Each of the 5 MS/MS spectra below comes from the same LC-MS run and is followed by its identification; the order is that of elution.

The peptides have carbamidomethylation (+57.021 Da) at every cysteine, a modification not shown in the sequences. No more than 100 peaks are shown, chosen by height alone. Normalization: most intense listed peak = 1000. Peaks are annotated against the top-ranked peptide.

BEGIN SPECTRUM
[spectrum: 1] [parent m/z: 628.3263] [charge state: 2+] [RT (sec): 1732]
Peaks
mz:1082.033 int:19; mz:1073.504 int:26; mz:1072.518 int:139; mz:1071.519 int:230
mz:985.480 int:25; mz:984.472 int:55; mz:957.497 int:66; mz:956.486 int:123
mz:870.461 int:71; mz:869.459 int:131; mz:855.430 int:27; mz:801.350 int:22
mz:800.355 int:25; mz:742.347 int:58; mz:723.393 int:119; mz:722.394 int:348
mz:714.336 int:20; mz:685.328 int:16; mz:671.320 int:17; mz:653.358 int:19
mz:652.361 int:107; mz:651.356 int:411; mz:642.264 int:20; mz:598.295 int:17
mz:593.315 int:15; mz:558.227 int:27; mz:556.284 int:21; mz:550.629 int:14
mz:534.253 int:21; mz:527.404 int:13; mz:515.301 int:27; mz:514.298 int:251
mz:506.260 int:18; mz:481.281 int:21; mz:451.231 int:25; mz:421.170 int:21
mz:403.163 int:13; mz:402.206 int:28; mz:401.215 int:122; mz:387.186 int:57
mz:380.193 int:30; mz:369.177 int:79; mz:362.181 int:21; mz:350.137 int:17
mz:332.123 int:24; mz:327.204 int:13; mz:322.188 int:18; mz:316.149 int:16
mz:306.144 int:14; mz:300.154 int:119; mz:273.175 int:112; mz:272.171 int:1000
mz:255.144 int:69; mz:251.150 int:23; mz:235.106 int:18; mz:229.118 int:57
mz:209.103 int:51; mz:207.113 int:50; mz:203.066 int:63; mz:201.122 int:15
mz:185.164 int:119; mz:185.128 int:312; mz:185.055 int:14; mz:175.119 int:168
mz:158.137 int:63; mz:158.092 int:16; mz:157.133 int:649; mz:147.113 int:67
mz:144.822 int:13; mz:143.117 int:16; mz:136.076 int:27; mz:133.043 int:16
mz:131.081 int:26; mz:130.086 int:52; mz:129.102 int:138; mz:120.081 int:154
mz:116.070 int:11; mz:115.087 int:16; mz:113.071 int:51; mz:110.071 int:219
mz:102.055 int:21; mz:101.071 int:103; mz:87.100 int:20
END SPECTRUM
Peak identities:
175.119: y1 +R
272.171: y2 +P
401.215: y3 +E
514.298: y4 +L
651.356: y5 +H
722.394: y6 +A
869.459: y7 +F
956.486: y8 +S
1071.519: y9 +D
185.128: b2 +AL
300.154: b3 +D
387.186: b4 +S
534.253: b5 +F
742.347: b7 +AH
855.430: b8 +L
984.472: b9 +E
158.092: y1-NH3
255.144: y2-NH3
369.177: b4-H2O
157.133: a2
506.260: a5
185.055: internal DS-H2O
201.122: internal LD-CO
203.066: internal DS
207.113: internal SF-CO
209.103: internal AH
229.118: internal LD
235.106: internal SF
251.150: internal HL
306.144: internal SFA
316.149: internal LDS
322.188: internal AHL
362.181: internal HLE-H2O
380.193: internal HLE
421.170: internal DSFA
451.231: internal AHLE
102.055: E immonium
110.071: H immonium
120.081: F immonium
158.137: a2+i
273.175: y2+i
515.301: y4+i
652.361: y5+i
653.358: y5+2i
723.393: y6+i
870.461: y7+i
957.497: y8+i
985.480: b9+i
1072.518: y9+i
Best candidate: ALDSFAHLEPR [almost certain]

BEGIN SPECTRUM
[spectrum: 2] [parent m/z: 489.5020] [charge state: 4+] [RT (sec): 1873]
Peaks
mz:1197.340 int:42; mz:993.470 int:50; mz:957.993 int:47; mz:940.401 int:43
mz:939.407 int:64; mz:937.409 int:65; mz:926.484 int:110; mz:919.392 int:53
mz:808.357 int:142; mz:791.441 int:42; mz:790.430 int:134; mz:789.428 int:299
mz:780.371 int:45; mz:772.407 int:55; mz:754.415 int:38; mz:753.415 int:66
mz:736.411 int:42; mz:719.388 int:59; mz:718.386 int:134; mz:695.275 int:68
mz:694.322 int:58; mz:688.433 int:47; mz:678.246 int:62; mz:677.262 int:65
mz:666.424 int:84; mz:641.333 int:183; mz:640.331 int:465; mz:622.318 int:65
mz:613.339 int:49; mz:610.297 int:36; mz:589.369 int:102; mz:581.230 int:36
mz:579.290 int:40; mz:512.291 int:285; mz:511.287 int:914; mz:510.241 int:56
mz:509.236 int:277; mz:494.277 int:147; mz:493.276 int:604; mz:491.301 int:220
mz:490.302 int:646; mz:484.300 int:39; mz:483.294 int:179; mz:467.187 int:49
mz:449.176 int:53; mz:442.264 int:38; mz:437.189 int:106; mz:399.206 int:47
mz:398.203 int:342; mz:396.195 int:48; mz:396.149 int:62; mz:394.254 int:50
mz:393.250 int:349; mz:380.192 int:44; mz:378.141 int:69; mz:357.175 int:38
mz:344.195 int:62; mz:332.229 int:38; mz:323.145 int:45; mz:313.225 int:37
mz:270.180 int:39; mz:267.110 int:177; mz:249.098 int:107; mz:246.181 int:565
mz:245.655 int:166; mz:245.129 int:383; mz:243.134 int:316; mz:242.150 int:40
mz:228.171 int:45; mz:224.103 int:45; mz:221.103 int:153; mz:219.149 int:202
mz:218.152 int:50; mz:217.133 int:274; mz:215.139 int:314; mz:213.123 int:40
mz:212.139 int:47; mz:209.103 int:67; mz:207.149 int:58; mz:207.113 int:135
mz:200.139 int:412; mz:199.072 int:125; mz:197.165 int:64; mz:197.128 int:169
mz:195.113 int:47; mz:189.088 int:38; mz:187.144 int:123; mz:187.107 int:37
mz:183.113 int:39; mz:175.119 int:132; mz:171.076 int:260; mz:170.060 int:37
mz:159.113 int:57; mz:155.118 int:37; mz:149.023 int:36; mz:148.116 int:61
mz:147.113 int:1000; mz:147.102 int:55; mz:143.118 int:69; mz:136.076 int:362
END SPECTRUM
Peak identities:
147.113: y1 +K
246.181: y2 +V
393.250: y3 +F
197.128: y3(2+)
245.655: y4(2+) +P
718.386: y6 +NN
789.428: y7 +A
926.484: y8 +H
228.171: y2-H2O
199.072: b2-H2O
398.203: b4-H2O
511.287: b5-H2O
640.331: b6-H2O
753.415: b7-H2O
610.297: b11-H2O(2+)
189.088: a2
313.225: internal AKL
323.145: internal HAN
344.195: internal PFV
378.141: internal EEH-H2O
396.149: internal EEH
437.189: internal HANN
442.264: internal AKLE
467.187: internal EEHA
509.236: internal LEEH
148.116: y1+i
394.254: y3+i
399.206: b4-H2O+i
510.241: internal LEEH+i
512.291: b5-H2O+i
641.333: b6-H2O+i
719.388: y6+i
754.415: b7-H2O+i
790.430: y7+i
Best candidate: ESAKLELEEHANNPFVK [almost certain]

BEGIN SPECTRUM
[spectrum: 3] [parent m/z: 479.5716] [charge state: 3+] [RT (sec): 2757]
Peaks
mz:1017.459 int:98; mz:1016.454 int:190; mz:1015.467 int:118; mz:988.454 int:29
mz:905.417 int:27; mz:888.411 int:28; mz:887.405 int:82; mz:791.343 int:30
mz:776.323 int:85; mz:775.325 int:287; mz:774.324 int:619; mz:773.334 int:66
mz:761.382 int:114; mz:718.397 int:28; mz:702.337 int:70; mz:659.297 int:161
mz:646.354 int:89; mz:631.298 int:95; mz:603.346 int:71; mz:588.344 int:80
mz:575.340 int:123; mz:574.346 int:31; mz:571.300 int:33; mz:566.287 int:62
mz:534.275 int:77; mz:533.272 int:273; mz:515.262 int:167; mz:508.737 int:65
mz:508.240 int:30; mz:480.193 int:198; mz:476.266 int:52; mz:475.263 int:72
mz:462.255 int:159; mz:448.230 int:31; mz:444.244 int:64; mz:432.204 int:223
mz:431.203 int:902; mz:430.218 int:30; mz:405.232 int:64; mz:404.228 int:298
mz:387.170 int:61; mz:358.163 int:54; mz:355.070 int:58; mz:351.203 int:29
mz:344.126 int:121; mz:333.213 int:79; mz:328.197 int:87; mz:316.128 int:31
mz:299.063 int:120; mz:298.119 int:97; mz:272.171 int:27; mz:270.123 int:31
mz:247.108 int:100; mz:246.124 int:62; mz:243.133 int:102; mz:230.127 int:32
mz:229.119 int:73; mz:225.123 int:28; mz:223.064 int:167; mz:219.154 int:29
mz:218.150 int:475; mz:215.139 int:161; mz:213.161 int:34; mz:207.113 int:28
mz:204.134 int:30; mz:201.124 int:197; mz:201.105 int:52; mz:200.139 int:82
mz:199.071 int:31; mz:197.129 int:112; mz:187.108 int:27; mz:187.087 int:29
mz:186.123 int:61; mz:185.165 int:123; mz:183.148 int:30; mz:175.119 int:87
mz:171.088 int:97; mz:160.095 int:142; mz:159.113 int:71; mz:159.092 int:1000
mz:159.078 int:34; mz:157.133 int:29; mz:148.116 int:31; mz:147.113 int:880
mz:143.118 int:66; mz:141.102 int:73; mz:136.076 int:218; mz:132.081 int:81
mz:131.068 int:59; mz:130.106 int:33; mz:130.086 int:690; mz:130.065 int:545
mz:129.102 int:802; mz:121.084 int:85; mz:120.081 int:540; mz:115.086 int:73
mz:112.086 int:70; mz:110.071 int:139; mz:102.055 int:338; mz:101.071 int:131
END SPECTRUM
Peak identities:
147.113: y1 +K
218.150: y2 +A
404.228: y3 +W
533.272: y4 +E
646.354: y5 +I
761.382: y6 +D
448.230: b3 +QYR
791.343: b6 +PMD
129.102: y1-H2O
130.086: y1-NH3
200.139: y2-H2O
201.124: y2-NH3
515.262: y4-H2O
430.218: b3-H2O
431.203: b3-NH3
659.297: b5-NH3
773.334: b6-H2O
774.324: b6-NH3
387.170: b6-H2O(2+)
887.405: b7-NH3
1015.467: b8-H2O
1016.454: b8-NH3
508.240: b8-H2O(2+)
101.071: a1
215.139: internal IE-CO
225.123: internal IE-H2O
229.119: internal DI
243.133: internal IE
298.119: internal EW-H2O
316.128: internal EW
344.126: internal PMD
358.163: internal DIE
102.055: E immonium
112.086: R-NH3 immonium
136.076: Y immonium
159.092: W immonium
130.106: y1-H2O+i
148.116: y1+i
160.095: W immonium+i
219.154: y2+i
405.232: y3+i
432.204: b3-NH3+i
534.275: y4+i
775.325: b6-NH3+i
776.323: b6-NH3+2i
888.411: b7-NH3+i
1017.459: b8-NH3+i
Best candidate: QYRPMDIEWAK [almost certain]

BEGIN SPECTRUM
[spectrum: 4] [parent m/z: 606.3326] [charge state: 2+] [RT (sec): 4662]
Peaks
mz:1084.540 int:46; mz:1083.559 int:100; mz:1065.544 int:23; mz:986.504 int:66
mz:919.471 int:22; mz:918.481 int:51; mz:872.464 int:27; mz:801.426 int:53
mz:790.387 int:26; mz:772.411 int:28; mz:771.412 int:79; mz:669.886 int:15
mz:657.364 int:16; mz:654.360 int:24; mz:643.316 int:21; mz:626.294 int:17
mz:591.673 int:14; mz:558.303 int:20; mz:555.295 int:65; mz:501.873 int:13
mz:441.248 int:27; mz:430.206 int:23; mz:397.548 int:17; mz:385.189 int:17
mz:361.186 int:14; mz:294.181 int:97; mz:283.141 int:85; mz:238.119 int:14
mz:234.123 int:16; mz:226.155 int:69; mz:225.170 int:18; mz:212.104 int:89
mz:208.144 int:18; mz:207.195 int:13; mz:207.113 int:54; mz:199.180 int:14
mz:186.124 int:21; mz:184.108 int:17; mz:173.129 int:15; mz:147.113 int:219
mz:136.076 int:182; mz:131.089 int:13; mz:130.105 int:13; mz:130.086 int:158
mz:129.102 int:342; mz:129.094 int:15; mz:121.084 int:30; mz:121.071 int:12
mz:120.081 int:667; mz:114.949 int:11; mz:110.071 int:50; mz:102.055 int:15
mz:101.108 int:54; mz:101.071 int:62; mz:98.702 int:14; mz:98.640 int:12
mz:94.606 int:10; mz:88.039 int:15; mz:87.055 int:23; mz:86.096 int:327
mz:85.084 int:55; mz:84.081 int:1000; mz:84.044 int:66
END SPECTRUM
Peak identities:
147.113: y1 +K
294.181: y2 +F
441.248: y3 +F
555.295: y4 +N
654.360: y5 +V
801.426: y6 +F
872.464: y7 +A
986.504: y8 +N
1083.559: y9 +P
226.155: b2 +KP
558.303: b5 +NAF
657.364: b6 +V
771.412: b7 +N
918.481: b8 +F
1065.544: b9 +F
129.102: y1-H2O
130.086: y1-NH3
208.144: b2-H2O
101.108: a1
283.141: internal PNA
361.186: internal FVN
430.206: internal PNAF
643.316: internal PNAFVN
84.081: K-NH3 immonium
87.055: N immonium
120.081: F immonium
85.084: K-NH3 immonium+i
121.084: F immonium+i
130.105: y1-H2O+i
131.089: y1-NH3+i
772.411: b7+i
Best candidate: KPNAFVNFFK [almost certain]

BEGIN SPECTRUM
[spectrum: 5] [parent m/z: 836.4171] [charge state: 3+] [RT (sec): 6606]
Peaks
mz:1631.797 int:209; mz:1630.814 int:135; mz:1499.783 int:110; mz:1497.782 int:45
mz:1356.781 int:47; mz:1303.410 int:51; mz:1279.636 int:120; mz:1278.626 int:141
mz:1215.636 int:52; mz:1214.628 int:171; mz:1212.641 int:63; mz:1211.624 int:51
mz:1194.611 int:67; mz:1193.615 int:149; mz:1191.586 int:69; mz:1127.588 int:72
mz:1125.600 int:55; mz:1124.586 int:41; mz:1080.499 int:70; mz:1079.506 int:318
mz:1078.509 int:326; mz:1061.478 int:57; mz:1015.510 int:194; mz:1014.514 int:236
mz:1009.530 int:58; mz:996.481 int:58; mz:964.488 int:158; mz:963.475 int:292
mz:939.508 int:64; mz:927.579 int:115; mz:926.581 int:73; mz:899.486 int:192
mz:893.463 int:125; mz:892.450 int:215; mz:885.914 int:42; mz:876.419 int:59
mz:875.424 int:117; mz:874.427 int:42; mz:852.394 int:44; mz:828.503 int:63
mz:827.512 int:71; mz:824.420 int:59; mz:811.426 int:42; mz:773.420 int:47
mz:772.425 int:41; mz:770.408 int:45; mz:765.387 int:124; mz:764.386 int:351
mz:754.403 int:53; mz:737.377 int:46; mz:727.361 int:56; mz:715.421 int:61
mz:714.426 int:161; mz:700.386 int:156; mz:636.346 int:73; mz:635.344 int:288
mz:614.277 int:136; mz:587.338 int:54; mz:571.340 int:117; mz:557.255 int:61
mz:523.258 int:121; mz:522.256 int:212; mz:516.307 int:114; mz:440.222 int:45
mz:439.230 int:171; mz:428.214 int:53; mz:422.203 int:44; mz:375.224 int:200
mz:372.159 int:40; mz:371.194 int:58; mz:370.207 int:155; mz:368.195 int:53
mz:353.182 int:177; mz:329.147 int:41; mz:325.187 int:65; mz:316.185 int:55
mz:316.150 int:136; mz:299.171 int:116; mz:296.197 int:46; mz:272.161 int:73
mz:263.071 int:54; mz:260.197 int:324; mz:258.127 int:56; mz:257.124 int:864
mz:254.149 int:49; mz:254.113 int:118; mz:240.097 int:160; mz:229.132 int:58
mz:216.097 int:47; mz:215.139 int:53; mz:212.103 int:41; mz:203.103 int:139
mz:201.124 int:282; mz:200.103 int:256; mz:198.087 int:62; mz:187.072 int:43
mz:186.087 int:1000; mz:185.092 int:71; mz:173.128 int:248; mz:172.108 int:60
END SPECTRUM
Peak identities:
260.197: y2 +IK
375.224: y3 +D
522.256: y4 +M[Oxidation]
635.344: y5 +L
764.386: y6 +E
892.450: y7 +Q
963.475: y8 +A
1078.509: y9 +D
1191.586: y10 +L
186.087: b2 +NA
700.386: y6-CH4SO
874.427: y7-H2O
875.424: y7-NH3
899.486: y8-CH4SO
1014.514: y9-CH4SO
1061.478: y9-NH3
1127.588: y10-CH4SO
329.147: internal AQE
353.182: internal QEL-H2O
371.194: internal QEL
428.214: internal LDAQ
523.258: y4+i
636.346: y5+i
765.387: y6+i
1015.510: y9-CH4SO+i
1079.506: y9+i
Best candidate: NATLSLTMSPSVNLDAQELM[Oxidation]DIK [highly likely]

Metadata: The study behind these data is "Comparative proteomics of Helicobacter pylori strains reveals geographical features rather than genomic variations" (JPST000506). Experimental condition: organism: Helicobacter pylori. Digestion was done with trypsin.